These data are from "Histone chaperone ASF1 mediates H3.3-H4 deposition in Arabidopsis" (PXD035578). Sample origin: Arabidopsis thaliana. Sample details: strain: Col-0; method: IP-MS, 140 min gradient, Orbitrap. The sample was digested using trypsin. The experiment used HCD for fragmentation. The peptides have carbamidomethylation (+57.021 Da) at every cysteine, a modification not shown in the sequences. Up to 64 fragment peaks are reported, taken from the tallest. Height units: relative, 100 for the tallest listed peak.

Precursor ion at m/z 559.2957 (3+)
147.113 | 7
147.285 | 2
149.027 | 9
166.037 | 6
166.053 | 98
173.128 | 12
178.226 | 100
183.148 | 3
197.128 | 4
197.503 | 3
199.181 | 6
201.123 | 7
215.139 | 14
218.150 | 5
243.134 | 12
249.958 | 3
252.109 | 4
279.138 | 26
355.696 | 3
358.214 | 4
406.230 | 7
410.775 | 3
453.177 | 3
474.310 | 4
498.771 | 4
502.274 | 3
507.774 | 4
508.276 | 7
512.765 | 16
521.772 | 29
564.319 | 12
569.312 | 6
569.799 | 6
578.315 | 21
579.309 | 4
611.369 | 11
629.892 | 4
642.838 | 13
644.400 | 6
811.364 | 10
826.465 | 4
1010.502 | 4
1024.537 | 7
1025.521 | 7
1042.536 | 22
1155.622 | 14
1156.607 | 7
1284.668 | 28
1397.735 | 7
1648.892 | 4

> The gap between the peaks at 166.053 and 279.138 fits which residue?
With a residue mass of 113.084, leucine or isoleucine (L/I) matches the gap of 113.085.

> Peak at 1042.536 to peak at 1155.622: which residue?
Delta = 113.086; match: leucine or isoleucine (L/I) (residue mass 113.084).

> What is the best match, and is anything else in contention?
* KFVVHNTSELELLM[+15.9949] - 0.99

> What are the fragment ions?
166.053 -> y1+, 521.772 -> b9++, 1284.668 -> b11+, 279.138 -> y2+, 1042.536 -> b9+, 578.315 -> b10++, 512.765 -> b9-H2O++, 1155.622 -> b10+, 215.139 -> y2-CH4SO+, 642.838 -> b11++, 243.134 -> internal-EL, 611.369 -> b5+, 1024.537 -> b9-H2O+, 1025.521 -> b9-NH3+, 569.312 -> b10-H2O++, 569.799 -> b10-NH3++, 252.109 -> internal-HN, 826.465 -> b7+, 358.214 -> b3-NH3+, 474.310 -> b4+

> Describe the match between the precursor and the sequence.
Expected m/z 559.2956; deviation +0.1 ppm.

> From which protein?
Large ribosomal subunit protein eL32z (RPL32A, P49211), residues 74 to 87.